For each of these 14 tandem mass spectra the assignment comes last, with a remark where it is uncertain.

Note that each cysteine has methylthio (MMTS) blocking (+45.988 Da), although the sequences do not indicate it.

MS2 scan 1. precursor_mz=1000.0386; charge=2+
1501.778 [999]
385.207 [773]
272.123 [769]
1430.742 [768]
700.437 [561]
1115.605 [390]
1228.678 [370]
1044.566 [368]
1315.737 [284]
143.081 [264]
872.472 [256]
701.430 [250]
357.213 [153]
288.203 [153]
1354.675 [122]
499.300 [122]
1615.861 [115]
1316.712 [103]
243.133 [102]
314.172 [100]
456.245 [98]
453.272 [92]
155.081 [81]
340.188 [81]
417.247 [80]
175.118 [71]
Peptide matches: {"AAELIAN(deam)SLATAGDGLIELR": 0.40}
Measured neutral mass: 1998.063 Da
Annotation:
- b2, 143.081
- y1, 175.118
- EL internal, 243.133
- b3, 272.123
- y2, 288.203
- AEL internal, 314.172
- a4, 357.213
- b4, 385.207
- y3, 417.247
- y6, 700.437
- y8, 872.472
- y10, 1044.566
- y11, 1115.605
- y12, 1228.678
- y13, 1315.737
- y14, 1430.742
- y15, 1501.778

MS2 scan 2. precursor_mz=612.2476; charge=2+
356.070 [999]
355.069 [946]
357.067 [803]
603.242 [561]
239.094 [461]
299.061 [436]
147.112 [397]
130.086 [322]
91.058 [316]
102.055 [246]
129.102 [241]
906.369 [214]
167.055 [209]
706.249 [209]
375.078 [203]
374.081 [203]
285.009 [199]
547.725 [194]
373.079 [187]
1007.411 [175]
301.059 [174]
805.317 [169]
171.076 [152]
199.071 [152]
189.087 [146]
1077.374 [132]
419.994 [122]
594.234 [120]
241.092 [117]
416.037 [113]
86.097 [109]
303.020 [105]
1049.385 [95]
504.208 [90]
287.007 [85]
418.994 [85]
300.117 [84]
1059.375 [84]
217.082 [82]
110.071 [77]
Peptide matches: {"ESTTVTCTGEK with a sodium ion in place of a proton (+21.982 Da) (unlocalised)": 0.90}
Measured neutral mass: 1222.481 Da
Annotation:
- a1, 102.055
- y1-18, 129.102
- y1-17, 130.086
- y1, 147.112
- a2, 189.087
- b2-18, 199.071
- b2, 217.082
- b3-18, 300.117
- y9^2, 504.208
- y10^2, 547.725
- precursor-18^2, 603.242
- y6, 706.249
- y7, 805.317
- y8, 906.369
- y9, 1007.411
- a10, 1049.385
- b10-18, 1059.375
- b10, 1077.374

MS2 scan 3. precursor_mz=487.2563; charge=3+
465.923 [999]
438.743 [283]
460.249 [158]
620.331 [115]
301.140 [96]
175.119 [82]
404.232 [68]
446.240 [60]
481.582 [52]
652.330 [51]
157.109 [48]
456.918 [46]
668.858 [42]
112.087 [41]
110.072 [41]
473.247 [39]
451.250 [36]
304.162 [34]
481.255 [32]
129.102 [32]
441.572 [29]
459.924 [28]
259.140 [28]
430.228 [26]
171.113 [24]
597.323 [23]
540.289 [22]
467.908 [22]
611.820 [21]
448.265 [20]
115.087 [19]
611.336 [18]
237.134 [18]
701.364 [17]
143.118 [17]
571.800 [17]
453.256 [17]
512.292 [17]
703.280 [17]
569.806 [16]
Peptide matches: {"RPAQSVNR(me)GGM(ox)TR": 0.35}
Measured neutral mass: 1458.747 Da
Annotation:
- R-17 immonium, 112.087
- y1-18, 157.109
- y1, 175.119
- b2-17, 237.134
- y2-17, 259.140
- b4, 453.256
- precursor-64^3, 465.923
- y5-64, 473.247
- precursor-18^3, 481.255
- precursor-17^3, 481.582
- a5, 512.292
- b5, 540.289
- y12-64^2, 620.331
- y12^2, 652.330

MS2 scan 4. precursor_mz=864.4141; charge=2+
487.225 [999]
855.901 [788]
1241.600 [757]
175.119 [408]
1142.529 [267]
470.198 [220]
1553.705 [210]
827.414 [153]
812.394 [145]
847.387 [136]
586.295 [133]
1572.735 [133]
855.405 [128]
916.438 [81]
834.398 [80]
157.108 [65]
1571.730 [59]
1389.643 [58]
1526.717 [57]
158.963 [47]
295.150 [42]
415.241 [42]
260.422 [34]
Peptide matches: {"RNTDVPESQQNFHR": 0.90}
Mods: none
Elemental formula: C71H110N26O25
Calculated monoisotopic mass: 1726.8135 Da
Intensity explained: 85%
Measured neutral mass: 1726.814 Da
Annotation:
- y1-18, 157.108
- y1, 175.119
- y2-17, 295.150
- b4-17, 470.198
- b4, 487.225
- b5, 586.295
- b7, 812.394
- precursor-18^2, 855.405
- precursor-17^2, 855.901
- y7, 916.438
- y9, 1142.529
- y10, 1241.600
- b13, 1553.705
- y13, 1571.730

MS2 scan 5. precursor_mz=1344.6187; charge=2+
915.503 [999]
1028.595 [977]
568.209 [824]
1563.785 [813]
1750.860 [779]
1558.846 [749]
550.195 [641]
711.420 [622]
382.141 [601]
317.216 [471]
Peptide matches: {"M(ox)SFGEIEEDAYQEDLGFSLGHLGK": 0.90}
Mods: oxidation on M1
Elemental formula: C118H174N28O42S
Calculated monoisotopic mass: 2687.2061 Da
Intensity explained: 80%
Measured neutral mass: 2687.223 Da
Annotation:
- y3, 317.216
- b3, 382.141
- b5-18, 550.195
- b5, 568.209
- y7, 711.420
- y9, 915.503
- y10, 1028.595
- y14, 1563.785

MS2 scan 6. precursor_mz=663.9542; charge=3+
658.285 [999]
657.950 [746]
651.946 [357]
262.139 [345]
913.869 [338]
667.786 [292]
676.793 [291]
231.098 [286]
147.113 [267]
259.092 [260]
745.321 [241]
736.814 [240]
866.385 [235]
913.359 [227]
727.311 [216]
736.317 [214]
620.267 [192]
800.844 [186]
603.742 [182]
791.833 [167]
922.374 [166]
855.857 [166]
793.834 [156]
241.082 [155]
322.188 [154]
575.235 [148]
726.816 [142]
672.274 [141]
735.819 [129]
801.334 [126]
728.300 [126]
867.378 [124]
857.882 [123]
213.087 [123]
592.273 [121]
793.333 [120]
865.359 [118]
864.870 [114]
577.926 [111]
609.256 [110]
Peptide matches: {"EELEHPGVEHFKEEDK, carrying a calcium ion in place of two protons (+37.947 Da) at an undetermined site": 0.40}
Measured neutral mass: 1988.841 Da
Annotation:
- y1, 147.113
- a2, 231.098
- b2-18, 241.082
- b2, 259.092
- y2, 262.139
- y14^3, 577.926
- b5-18, 620.267
- precursor-18^3, 657.950
- precursor-17^3, 658.285
- y11-18^2, 667.786
- y11^2, 676.793
- b12-18^2, 726.816
- b12-17^2, 727.311
- b12^2, 735.819
- y12-18^2, 736.317
- y12-17^2, 736.814
- y12^2, 745.321
- b13-17^2, 791.833
- y13-18^2, 800.844
- y13-17^2, 801.334
- b14-18^2, 855.857
- y14^2, 866.385
- b15-17^2, 913.869
- b15^2, 922.374

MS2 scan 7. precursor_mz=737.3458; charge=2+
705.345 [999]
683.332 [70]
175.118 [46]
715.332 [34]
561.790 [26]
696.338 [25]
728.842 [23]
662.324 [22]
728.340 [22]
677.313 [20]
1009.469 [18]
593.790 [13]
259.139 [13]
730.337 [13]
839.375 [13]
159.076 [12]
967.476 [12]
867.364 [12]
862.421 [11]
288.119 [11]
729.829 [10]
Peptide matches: {"TGETVVEEM(ox)IATR, carrying a sodium ion in place of a proton (+21.982 Da) at an undetermined site": 0.40}
Measured neutral mass: 1472.677 Da
Annotation:
- b2, 159.076
- y1, 175.118
- y2-17, 259.139
- b3, 288.119
- y10-64^2, 561.790
- y10^2, 593.790
- precursor-64^2, 705.345
- precursor-18^2, 728.340
- precursor-18^2 13C, 728.842
- a8, 839.375
- b8, 867.364

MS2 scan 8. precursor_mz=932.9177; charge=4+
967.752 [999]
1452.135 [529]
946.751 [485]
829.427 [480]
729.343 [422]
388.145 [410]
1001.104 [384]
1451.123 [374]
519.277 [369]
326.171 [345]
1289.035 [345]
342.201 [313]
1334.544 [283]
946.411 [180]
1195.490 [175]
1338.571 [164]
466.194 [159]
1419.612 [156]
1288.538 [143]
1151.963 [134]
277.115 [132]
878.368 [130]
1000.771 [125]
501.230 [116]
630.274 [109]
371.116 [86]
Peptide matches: {"N(deam)SGQIEVVPEVSVSSSHSSVSSCLEM(ox)KDEDGLDSK": 0.60, "NSGQ(deam)IEVVPEVSVSSSHSSVSSCLEM(ox)KDEDGLDSK": 0.20}
Same sequence; the site is what is uncertain.
Measured neutral mass: 3727.642 Da
Annotation (first sequence):
- VPE internal, 326.171
- IEV internal, 342.201
- b4-17, 371.116
- b4, 388.145
- b5, 501.230
- y5, 519.277
- b6, 630.274
- b7, 729.343
- y8, 878.368
- y27^3, 967.752
- y28^3, 1000.771
- y28^3 13C, 1001.104
- y21^2, 1151.963
- y22^2, 1195.490
- y24^2, 1288.538
- y24^2 13C, 1289.035
- y27^2, 1451.123

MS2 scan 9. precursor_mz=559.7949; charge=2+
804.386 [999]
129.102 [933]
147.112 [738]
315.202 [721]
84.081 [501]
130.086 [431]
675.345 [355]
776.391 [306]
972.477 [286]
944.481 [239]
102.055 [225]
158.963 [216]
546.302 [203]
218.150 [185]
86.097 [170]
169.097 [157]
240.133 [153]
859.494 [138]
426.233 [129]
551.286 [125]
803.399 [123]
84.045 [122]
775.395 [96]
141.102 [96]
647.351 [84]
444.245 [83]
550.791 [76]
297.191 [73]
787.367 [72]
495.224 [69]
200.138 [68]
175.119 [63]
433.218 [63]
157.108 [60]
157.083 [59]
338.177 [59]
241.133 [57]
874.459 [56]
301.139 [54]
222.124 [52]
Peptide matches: {"REFIQ(deam)EPAK": 0.99}
Mods: deamidation on Q5
Elemental formula: C50H79N13O16
Calculated monoisotopic mass: 1117.5768 Da
Intensity explained: 86%
Measured neutral mass: 1117.575 Da
Annotation:
- E-18 immonium, 84.045
- K-17 immonium, 84.081
- L/I immonium, 86.097
- E immonium, 102.055
- y1-18, 129.102
- y1-17, 130.086
- PA-28 internal, 141.102
- y1, 147.112
- PA internal, 169.097
- y2-18, 200.138
- y2, 218.150
- y3-18, 297.191
- y3, 315.202
- b5^2, 338.177
- y4-18, 426.233
- b3, 433.218
- y4, 444.245
- b4, 546.302
- precursor-18^2, 550.791
- precursor-17^2, 551.286
- a5, 647.351
- b5, 675.345
- a6, 776.391
- b6-17, 787.367
- b6, 804.386
- a8, 944.481
- b8, 972.477

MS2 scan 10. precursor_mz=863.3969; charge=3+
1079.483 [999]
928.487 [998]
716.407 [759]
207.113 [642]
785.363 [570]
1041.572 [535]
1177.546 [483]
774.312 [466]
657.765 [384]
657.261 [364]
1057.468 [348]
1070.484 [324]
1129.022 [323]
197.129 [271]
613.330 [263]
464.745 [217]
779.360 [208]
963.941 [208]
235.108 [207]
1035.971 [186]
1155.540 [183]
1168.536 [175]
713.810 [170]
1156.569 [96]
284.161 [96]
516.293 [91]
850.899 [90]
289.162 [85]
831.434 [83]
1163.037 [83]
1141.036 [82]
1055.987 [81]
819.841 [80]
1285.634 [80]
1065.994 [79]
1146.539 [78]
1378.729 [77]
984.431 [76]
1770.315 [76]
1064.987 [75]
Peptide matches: {"AYPVSGSPEYLTEDLPDSIQVGGR plus a calcium ion in place of two protons (+37.947 Da), site not determined": 0.90}
Measured neutral mass: 2587.169 Da
Annotation:
- PV internal, 197.129
- a2, 207.113
- b2, 235.108
- PVS internal, 284.161
- y3, 289.162
- y9^2, 464.745
- y5, 516.293
- y7, 716.407
- y22^3, 785.363
- y8, 831.434
- y15^2, 850.899
- y9, 928.487
- y17^2, 963.941
- y19^2, 1035.971
- y10, 1041.572
- y20-18^2, 1070.484
- y20^2, 1079.483
- y21^2, 1129.022
- y22-18^2, 1168.536
- y22^2, 1177.546

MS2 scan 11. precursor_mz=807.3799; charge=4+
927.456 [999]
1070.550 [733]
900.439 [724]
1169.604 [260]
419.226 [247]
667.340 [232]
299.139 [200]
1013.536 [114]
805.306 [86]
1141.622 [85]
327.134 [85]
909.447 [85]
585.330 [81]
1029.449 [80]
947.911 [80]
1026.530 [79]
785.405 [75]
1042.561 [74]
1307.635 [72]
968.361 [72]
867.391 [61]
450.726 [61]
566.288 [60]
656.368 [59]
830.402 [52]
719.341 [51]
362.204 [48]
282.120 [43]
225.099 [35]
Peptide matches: {"ISRVEAEDVGVYYCAN(deam)LQELPYTFGGGTK": 0.70, "ISRVEAEDVGVYYCANLQ(deam)ELPYTFGGGTK": 0.20}
Measured neutral mass: 3225.490 Da
Annotation (first sequence):
- YY-28 internal, 299.139
- YY internal, 327.134
- y4, 362.204
- y5, 419.226
- b8^2, 450.726
- y6, 566.288
- b5, 585.330
- b6, 656.368
- y7, 667.340
- b7, 785.405
- y8, 830.402
- b8, 900.439
- y9-18, 909.447
- y9, 927.456
- b18^2, 1029.449
- y11, 1169.604

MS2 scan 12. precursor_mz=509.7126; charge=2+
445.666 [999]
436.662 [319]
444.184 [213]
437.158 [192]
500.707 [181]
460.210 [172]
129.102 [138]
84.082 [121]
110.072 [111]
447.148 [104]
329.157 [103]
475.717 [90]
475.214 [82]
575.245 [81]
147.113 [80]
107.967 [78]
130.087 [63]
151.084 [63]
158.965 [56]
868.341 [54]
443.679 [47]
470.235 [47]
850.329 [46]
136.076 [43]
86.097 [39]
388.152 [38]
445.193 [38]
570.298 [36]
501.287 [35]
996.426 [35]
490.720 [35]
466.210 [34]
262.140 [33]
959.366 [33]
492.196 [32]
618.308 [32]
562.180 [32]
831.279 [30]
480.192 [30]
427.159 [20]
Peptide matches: {"RGDDSFGDK and a sodium ion in place of a proton (+21.982 Da), position not fixed by the fragments": 0.35}
Measured neutral mass: 1017.411 Da
Annotation:
- K-17 immonium, 84.082
- y1-18, 129.102
- y1-17, 130.087
- y1, 147.113
- b3, 329.157
- b4-17, 427.159
- b8^2, 436.662
- b4, 444.184
- precursor-18^2, 500.707
- y5, 575.245

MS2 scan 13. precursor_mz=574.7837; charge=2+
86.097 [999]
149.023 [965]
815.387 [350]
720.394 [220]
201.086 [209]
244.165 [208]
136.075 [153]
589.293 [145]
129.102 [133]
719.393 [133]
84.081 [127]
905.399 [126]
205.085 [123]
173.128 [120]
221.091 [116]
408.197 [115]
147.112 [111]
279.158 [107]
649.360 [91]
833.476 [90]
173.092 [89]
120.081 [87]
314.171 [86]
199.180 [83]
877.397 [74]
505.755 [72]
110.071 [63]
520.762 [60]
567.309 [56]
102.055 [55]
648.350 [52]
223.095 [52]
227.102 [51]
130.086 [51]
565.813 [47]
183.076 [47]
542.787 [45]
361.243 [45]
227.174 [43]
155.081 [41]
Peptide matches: {"YGIPEPPEPK and a sodium ion in place of a proton (+21.982 Da), position not fixed by the fragments": 0.90}
Measured neutral mass: 1147.553 Da
Annotation:
- K-17 immonium, 84.081
- L/I immonium, 86.097
- E immonium, 102.055
- y1-18, 129.102
- y1-17, 130.086
- Y immonium, 136.075
- y1, 147.112
- b2, 221.091
- y2, 244.165
- y7^2, 408.197
- y5, 567.309
- y7, 815.387
- a8, 877.397
- b8, 905.399

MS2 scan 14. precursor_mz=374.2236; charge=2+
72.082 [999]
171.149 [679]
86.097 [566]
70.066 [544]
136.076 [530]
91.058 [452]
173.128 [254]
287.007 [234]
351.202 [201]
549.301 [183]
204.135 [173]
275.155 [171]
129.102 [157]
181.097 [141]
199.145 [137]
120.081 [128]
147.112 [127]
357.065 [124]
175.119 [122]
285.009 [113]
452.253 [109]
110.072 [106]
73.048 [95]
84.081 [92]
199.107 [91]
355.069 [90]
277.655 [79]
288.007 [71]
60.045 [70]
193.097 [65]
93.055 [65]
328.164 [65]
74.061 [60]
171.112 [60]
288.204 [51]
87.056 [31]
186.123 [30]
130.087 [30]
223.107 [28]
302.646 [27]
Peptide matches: {"VVPTFGK": 0.98}
Mods: none
Elemental formula: C36H58N8O9
Calculated monoisotopic mass: 746.4327 Da
Intensity explained: 56%
Measured neutral mass: 746.433 Da
Annotation:
- P immonium, 70.066
- V immonium, 72.082
- T immonium, 74.061
- K-17 immonium, 84.081
- F immonium, 120.081
- y1-18, 129.102
- y1-17, 130.087
- y1, 147.112
- PT-28 internal, 171.112
- a2, 171.149
- PT-18 internal, 181.097
- y2-18, 186.123
- PT internal, 199.107
- b2, 199.145
- y2, 204.135
- y5^2, 275.155
- y3, 351.202
- y4, 452.253
- y5, 549.301

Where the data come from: Material from Homo sapiens was analysed. The study identifies PHF3 as a reader of the phosphorylated RNA polymerase II C-terminal domain and a regulator of transcription and mRNA stability. This dataset maps the PHF3 interactome: FLAG-tagged PHF3 was transiently expressed in HEK293T cells and immunoprecipitated with anti-FLAG beads, with empty-vector immunoprecipitations as controls, across several independent experiments. The protease used was trypsin. Spectra were acquired by HCD fragmentation; the instrument was Q Exactive.